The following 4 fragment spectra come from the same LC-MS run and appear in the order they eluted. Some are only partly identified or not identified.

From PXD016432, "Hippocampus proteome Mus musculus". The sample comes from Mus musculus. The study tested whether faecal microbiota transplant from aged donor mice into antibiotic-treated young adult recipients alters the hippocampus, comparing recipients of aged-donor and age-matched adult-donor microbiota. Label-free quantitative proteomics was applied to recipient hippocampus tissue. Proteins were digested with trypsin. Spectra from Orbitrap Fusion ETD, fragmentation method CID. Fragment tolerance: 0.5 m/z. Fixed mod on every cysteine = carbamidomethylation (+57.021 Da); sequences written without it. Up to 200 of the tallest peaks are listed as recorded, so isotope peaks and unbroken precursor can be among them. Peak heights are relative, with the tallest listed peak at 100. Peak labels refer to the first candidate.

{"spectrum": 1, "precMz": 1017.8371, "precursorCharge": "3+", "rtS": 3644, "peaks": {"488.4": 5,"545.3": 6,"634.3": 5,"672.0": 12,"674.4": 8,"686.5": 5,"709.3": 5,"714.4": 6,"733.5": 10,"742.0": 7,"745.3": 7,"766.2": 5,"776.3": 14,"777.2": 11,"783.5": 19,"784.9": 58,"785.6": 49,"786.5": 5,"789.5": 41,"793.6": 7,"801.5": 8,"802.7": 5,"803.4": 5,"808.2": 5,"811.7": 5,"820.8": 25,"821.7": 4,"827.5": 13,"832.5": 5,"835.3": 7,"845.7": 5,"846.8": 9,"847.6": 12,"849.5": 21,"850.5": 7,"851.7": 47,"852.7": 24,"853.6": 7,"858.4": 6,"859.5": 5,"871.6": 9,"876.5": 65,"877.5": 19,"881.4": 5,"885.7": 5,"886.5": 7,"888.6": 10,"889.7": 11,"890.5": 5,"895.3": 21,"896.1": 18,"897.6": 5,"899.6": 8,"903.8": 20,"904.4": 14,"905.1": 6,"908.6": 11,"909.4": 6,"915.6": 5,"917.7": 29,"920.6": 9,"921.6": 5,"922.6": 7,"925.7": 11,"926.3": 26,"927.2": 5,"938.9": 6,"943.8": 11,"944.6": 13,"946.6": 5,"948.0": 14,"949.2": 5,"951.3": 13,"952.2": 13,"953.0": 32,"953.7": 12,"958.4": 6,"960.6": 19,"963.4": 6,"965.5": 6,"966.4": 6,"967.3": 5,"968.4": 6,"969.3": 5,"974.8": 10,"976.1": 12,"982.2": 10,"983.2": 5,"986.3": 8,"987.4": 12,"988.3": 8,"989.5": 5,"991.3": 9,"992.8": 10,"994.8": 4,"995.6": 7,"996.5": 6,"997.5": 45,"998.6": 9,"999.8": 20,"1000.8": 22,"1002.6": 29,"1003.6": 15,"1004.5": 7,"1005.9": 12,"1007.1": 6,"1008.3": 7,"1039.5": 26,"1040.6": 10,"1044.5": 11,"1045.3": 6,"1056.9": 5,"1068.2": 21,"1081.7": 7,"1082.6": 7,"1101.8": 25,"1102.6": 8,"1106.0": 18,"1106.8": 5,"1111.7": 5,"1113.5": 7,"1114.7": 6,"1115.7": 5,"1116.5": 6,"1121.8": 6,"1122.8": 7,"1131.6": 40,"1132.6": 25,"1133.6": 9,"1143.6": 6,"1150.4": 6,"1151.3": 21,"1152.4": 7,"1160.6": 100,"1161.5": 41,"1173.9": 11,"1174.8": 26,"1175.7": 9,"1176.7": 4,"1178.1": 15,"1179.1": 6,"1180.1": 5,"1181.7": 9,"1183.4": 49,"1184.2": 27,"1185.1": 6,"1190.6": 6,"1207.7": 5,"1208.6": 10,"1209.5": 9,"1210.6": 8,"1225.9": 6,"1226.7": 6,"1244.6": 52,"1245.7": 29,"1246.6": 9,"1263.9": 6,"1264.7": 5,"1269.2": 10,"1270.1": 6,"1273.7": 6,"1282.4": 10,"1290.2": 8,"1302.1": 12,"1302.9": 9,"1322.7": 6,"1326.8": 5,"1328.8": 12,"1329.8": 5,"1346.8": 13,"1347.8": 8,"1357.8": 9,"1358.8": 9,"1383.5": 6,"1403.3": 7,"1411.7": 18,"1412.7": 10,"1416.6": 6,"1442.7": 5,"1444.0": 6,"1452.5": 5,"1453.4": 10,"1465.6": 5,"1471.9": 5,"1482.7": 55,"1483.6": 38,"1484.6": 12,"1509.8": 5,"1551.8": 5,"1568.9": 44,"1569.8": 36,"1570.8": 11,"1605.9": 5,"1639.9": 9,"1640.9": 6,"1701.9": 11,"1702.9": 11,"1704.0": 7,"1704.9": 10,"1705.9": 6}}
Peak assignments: 784.9 -> y14²⁺, 1482.7 -> b15, 1244.6 -> y11, 1568.9 -> y14, 1131.6 -> y10, 1483.6 -> b15 isotope, 1569.8 -> y14 isotope, 1002.6 -> y9, 1245.7 -> y11 isotope, 820.8 -> y15²⁺, 1101.8 -> y21²⁺, 1132.6 -> y10 isotope, 849.5 -> b8, 1151.3 -> y22²⁺, 960.6 -> b19²⁺, 1411.7 -> b14, 1003.6 -> y9 isotope, 1346.8 -> b26²⁺, 847.6 -> b17²⁺, 888.6 -> y8, 1412.7 -> b14 isotope, 1282.4 -> b25²⁺, 1357.8 -> y12, 1358.8 -> y12 isotope, 1639.9 -> y15, 801.5 -> y7, 850.5 -> b8 isotope, 1226.7 -> y11-H2O, 1640.9 -> y15 isotope, 488.4 -> y4
Interpretation: YGKDATNVGDEGGFAPNILENSEALELVK picked at isotope +1 [0.85]
Bonds covered: 12 of 28
Species: Mus musculus

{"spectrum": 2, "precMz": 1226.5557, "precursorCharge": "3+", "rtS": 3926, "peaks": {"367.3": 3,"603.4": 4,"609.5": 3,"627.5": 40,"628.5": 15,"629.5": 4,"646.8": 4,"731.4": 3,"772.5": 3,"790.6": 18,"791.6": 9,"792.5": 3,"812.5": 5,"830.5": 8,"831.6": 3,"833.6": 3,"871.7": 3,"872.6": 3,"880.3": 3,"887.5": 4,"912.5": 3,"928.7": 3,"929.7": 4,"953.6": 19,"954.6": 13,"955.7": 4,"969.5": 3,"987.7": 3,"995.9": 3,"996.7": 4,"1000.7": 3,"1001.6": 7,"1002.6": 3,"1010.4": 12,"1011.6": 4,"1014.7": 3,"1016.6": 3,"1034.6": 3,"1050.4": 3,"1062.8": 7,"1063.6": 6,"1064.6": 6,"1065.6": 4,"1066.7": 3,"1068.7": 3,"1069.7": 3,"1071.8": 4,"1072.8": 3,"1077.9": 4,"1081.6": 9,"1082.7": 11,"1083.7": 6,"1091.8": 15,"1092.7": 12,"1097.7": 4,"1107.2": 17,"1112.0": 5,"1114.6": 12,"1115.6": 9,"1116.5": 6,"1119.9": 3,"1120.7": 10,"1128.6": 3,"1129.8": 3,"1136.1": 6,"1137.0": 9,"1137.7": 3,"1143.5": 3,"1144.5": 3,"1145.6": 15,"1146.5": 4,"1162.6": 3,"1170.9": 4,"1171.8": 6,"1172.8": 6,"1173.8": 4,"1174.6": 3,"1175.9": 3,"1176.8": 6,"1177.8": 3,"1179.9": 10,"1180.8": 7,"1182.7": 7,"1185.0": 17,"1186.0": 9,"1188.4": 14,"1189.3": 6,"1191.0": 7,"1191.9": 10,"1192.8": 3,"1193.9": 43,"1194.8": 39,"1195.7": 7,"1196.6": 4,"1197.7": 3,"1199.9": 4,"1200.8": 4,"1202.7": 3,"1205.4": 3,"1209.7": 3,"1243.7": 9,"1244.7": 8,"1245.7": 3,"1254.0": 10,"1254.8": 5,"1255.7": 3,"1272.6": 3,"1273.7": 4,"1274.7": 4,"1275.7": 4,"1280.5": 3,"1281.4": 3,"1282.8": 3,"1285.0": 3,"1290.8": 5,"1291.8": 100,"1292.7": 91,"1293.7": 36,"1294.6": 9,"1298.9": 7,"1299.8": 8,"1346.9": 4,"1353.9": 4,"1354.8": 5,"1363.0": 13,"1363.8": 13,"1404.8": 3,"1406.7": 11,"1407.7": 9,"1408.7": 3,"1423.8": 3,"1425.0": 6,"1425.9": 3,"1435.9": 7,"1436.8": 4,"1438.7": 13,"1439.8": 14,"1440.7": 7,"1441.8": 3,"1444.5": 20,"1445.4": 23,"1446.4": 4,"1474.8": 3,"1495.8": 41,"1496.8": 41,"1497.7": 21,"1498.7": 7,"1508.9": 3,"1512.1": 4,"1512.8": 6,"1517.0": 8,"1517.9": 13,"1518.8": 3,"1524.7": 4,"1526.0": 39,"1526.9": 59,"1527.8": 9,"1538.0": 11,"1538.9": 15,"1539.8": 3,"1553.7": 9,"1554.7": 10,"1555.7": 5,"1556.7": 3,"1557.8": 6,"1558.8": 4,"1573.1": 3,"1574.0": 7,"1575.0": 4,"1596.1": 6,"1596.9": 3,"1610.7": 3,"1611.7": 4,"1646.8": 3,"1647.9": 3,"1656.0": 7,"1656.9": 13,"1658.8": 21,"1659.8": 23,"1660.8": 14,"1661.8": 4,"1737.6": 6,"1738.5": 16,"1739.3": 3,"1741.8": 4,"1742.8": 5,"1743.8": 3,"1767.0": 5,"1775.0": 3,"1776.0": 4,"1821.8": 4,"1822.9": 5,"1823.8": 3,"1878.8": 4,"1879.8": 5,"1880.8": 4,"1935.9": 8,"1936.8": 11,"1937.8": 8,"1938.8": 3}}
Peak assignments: 1291.8 -> y10, 1292.7 -> y10 isotope, 1193.9 -> b21²⁺, 1496.8 -> y12 isotope, 1495.8 -> y12, 627.5 -> y5, 1526.0 -> b26²⁺, 1659.8 -> y28²⁺, 1658.8 -> y13, 953.6 -> y7, 790.6 -> y6, 1107.2 -> y28³⁺, 1185.0 -> b21-H2O²⁺, 628.5 -> y5 isotope, 1145.6 -> y29³⁺, 1188.4 -> y30³⁺, 1439.8 -> y11 isotope, 954.6 -> y7 isotope, 1438.7 -> y11, 1010.4 -> b18²⁺, 1554.7 -> b13, 1120.7 -> b20²⁺, 791.6 -> y6 isotope, 1081.6 -> y8, 830.5 -> b7, 1555.7 -> b13 isotope, 1742.8 -> b15, 603.4 -> b5, 887.5 -> b8, 1611.7 -> b14, 731.4 -> b6, 367.3 -> y3, 1743.8 -> b15 isotope, 831.6 -> b7 isotope
Interpretation: DEDKDKVGN(deam)IEYFGMGGYYGFPLQYYPYYGK [0.80]

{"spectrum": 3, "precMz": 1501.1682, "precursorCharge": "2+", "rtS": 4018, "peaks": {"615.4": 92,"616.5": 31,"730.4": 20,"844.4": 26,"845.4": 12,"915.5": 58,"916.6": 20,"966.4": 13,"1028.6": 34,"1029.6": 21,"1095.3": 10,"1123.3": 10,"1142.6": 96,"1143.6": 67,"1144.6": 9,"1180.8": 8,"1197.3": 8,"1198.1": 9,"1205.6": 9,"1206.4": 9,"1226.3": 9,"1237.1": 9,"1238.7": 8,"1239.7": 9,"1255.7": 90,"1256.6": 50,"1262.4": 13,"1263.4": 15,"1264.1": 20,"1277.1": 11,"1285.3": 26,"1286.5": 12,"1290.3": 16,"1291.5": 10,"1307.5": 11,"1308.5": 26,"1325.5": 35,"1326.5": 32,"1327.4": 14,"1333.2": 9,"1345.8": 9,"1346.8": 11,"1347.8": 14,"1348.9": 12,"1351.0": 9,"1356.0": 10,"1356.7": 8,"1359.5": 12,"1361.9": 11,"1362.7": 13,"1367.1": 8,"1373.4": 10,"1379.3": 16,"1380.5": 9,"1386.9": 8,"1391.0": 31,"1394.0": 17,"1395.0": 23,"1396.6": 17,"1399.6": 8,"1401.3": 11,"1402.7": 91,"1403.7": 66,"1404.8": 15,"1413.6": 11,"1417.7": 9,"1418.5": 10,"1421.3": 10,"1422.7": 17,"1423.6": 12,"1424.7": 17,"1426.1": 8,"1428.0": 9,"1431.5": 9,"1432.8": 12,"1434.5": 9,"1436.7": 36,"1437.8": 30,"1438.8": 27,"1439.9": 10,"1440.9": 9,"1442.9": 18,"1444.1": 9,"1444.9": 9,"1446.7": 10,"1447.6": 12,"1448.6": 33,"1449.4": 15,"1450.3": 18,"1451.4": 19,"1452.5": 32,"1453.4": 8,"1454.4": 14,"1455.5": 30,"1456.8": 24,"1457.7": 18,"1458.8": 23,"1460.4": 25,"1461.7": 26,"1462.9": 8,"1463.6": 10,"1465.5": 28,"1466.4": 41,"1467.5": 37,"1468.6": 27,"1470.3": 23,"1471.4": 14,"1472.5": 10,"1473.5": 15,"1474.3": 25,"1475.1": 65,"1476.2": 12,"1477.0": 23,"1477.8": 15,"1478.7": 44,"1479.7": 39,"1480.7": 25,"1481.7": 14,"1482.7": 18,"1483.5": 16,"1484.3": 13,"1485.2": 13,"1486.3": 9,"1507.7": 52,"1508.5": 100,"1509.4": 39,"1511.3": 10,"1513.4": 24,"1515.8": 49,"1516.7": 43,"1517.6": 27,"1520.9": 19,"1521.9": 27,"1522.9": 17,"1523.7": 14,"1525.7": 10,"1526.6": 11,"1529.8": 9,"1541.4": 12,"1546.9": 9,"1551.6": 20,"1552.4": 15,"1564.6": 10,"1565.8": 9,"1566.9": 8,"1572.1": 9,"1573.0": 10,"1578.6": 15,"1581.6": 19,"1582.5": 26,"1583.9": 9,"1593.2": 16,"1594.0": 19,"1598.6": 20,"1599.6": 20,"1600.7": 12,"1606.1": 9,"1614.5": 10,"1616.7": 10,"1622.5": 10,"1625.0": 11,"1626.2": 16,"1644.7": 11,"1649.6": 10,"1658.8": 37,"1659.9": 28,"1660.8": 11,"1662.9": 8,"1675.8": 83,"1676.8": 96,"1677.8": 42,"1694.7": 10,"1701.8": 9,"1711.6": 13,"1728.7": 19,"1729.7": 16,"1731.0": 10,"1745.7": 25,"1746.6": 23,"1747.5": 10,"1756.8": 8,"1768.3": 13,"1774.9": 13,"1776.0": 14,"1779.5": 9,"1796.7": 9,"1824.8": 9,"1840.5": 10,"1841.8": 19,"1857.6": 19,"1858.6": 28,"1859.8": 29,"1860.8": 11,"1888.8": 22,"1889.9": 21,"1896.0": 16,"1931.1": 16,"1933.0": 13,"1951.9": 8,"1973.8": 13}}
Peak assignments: 1142.6 -> y10, 1676.8 -> y14 isotope, 615.4 -> y5, 1402.7 -> y12, 1255.7 -> y11, 1675.8 -> y14, 1143.6 -> y10 isotope, 1403.7 -> y12 isotope, 915.5 -> y8, 1256.6 -> y11 isotope, 1515.8 -> y13, 1516.7 -> y13 isotope, 1028.6 -> y9, 616.5 -> y5 isotope, 1582.5 -> b14-NH3, 844.4 -> y7, 1308.5 -> b12-H2O, 1029.6 -> y9 isotope, 730.4 -> y6, 916.6 -> y8 isotope, 1581.6 -> b14-H2O, 1728.7 -> b15-H2O, 1841.8 -> b16-H2O, 1776.0 -> y15 isotope, 1774.9 -> y15, 1973.8 -> b17, 845.4 -> y7 isotope, 1095.3 -> b10-H2O
Interpretation: SDFEEN(deam)GSMDNVCLFLNLANDPTIER [0.75]; alternatively SDFEENGSMDN(deam)VCLFLNLANDPTIER [0.10]
The site of the modification is ambiguous.
Species: Mus musculus

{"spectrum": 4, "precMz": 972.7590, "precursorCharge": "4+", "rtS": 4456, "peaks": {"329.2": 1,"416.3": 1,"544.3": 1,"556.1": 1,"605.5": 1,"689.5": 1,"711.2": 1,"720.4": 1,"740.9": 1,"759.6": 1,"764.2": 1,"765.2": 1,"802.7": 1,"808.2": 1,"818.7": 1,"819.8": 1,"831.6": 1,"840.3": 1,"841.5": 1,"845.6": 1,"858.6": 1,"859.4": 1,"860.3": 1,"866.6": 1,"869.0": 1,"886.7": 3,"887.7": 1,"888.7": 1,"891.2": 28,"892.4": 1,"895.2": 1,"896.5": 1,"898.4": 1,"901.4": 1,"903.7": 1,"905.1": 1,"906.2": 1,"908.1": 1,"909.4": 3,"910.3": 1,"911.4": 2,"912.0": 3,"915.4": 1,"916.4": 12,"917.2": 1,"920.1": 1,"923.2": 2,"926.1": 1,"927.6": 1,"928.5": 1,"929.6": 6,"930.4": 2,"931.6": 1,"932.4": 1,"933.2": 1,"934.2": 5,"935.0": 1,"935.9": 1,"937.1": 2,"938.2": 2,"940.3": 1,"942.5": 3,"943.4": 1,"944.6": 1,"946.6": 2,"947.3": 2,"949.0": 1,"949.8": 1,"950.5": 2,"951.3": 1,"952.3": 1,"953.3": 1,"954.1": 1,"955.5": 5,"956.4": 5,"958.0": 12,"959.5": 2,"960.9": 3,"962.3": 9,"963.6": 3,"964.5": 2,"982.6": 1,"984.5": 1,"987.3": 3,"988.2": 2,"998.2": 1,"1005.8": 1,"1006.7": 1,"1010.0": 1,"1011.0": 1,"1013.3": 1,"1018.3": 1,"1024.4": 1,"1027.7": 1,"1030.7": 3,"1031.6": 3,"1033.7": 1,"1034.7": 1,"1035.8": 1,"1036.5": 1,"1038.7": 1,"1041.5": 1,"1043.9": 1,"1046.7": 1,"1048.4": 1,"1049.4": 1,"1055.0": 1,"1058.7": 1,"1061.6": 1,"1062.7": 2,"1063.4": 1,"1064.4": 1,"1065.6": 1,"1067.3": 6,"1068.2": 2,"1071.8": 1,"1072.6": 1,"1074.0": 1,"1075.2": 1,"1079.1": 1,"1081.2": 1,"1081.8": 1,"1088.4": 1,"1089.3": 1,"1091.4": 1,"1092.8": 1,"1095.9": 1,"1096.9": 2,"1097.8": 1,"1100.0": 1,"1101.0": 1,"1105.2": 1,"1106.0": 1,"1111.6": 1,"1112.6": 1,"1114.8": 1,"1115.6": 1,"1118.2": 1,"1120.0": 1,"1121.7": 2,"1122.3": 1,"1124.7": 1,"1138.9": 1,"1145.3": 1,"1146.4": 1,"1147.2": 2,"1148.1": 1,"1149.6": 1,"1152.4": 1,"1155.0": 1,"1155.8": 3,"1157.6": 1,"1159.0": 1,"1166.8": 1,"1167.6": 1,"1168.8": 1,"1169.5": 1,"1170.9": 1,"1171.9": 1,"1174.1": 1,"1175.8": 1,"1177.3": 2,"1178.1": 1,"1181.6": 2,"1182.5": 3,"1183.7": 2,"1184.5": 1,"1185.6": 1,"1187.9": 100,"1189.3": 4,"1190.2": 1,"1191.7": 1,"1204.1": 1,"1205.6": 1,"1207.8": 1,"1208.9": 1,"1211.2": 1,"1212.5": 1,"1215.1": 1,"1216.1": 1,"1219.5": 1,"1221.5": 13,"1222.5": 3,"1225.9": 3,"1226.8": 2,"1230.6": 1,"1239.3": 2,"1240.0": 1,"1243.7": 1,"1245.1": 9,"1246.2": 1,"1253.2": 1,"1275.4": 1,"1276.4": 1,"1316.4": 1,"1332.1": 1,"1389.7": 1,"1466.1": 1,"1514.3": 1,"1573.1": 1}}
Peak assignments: no assignments
Interpretation: no confident match